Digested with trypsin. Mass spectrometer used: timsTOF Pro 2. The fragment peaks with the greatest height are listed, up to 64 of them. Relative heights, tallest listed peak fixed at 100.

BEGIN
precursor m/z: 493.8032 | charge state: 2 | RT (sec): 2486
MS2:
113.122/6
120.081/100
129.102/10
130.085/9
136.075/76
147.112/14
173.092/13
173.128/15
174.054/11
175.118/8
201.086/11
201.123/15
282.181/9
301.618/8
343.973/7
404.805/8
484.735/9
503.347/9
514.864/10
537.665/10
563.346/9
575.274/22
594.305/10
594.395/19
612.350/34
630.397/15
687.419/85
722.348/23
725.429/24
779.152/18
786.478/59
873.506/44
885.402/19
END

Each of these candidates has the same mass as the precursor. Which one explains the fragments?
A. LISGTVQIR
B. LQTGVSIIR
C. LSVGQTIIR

C: LSVGQTIIR.

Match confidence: 99%
Matched peaks: 687.419: y6, 786.478: y7, 873.506: y8, 630.397: y5, 201.123: b2, 173.128: a2, 282.181: b3-H2O, 175.118: y1
Probably mixed in: KGPLVVYFNENAK, 3+, precursor 493.60. Ions: 147.112: y1, 575.274: y5, 594.395: b6, 722.348: y6, 885.402: y7